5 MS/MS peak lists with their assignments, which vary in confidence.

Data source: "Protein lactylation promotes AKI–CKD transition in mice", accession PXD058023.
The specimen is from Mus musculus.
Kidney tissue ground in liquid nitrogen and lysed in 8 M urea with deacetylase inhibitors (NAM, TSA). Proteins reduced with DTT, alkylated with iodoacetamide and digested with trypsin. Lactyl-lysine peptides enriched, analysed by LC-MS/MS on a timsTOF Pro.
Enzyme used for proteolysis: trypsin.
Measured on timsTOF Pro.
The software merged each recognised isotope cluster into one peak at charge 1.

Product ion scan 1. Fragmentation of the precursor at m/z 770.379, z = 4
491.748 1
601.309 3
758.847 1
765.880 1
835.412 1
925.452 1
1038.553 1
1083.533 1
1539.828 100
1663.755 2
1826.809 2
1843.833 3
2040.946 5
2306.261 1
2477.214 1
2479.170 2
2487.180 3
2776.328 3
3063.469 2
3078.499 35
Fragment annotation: y8 at 925.45, y9 at 1038.55, b5 at 601.31, b7 at 835.41, b8²⁺ at 491.75, b9 at 1083.53, b14²⁺ at 758.85, b15 at 1663.76, b16 at 1826.81, b17 at 2040.95, precursor-H2O⁴⁺ at 765.88, precursor at 3078.50
Peptide: FRPAEPHFTSDGSSFYK[+86.0368]IISDKDGYK
Reliability: 0.40

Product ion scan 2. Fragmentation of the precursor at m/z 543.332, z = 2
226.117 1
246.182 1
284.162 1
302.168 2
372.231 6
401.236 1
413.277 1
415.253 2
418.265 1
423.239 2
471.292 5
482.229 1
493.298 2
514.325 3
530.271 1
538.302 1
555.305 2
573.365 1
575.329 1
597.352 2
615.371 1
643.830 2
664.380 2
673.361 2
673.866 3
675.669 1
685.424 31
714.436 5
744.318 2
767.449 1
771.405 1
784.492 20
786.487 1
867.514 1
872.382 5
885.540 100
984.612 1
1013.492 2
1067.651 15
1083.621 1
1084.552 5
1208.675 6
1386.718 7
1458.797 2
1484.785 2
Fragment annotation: y3 at 372.23, y4 at 471.29, y5 at 685.42, y6 at 784.49, y7 at 885.54, y8 at 984.61, b3 at 302.17, b4 at 401.24, b5 at 615.37, b6 at 714.44, b3-H2O at 284.16, b5-H2O at 597.35, internal PQ at 226.12, internal VK[+86.0368]V at 413.28, internal TVK[+86.0368] at 415.25, internal VTVK[+86.0368] at 514.33
Peptide: TVTVK[+86.0368]VPQK
Reliability: 0.90
Modifications: hydroxyisobutyrylation on K5
Elemental formula: C49H88N12O15
Source protein: Aldehyde dehydrogenase, mitochondrial (Aldh2, P47738)

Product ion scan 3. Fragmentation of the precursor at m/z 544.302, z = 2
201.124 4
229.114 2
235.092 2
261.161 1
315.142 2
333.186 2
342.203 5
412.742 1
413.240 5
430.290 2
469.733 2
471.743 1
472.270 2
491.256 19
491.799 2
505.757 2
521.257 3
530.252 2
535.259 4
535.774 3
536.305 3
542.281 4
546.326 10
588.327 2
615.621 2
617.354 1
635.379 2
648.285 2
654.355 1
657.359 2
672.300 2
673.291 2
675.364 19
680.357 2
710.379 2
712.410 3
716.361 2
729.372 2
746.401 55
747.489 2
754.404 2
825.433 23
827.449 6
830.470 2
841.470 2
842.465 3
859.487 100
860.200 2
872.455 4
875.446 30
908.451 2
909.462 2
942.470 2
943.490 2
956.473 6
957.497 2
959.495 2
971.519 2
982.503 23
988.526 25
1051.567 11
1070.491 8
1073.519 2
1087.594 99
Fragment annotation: y2 at 261.16, y4 at 546.33, y5 at 675.36, y6 at 746.40, y7 at 859.49, y8 at 988.53, b2 at 229.11, b3 at 342.20, b4 at 413.24, b5 at 542.28, b7 at 827.45, y5-H2O at 657.36, y6-NH3 at 729.37, y7-H2O at 841.47, y7-NH3 at 842.47, y8-NH3 at 971.52, a2 at 201.12, precursor at 1087.59
Peptide: VELAEK[+86.0368]ANK
Reliability: 0.90
Modifications: hydroxyisobutyrylation on K6
Elemental formula: C47H82N12O17
Source protein: Myosin-10 (Myh10, Q61879)

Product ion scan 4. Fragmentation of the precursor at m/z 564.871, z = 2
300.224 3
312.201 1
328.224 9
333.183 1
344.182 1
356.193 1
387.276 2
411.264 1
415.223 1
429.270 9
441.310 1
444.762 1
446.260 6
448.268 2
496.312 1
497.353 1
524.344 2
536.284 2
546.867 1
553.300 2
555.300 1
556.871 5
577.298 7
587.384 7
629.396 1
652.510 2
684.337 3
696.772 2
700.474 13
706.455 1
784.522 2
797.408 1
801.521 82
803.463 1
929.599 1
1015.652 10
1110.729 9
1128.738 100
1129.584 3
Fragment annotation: y3 at 387.28, y5 at 587.38, y6 at 700.47, y7 at 801.52, y8 at 1015.65, b2 at 328.22, b3 at 429.27, b5 at 629.40, b3-H2O at 411.26, b4-H2O at 524.34, a2 at 300.22, precursor at 1128.74
Peptide: LK[+86.0368]TISLVIR
Reliability: 0.90
Modifications: hydroxyisobutyrylation on K2
Elemental formula: C52H97N13O14
Source protein: Plectin (Plec, Q9QXS1)

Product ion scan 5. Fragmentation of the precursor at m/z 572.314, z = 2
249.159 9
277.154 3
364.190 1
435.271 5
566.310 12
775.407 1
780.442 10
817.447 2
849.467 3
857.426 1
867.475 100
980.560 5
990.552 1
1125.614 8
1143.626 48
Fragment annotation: y3 at 435.27, y4 at 566.31, y5 at 780.44, y6 at 867.48, y7 at 980.56, b2 at 277.15, b3 at 364.19, y6-H2O at 849.47, a2 at 249.16, precursor at 1143.63
Peptide: YISK[+86.0368]MFLR
Reliability: 0.90
Modifications: hydroxyisobutyrylation on K4
Elemental formula: C54H86N12O13S
Source protein: Small nuclear ribonucleoprotein Sm D2 (Snrpd2, P62317)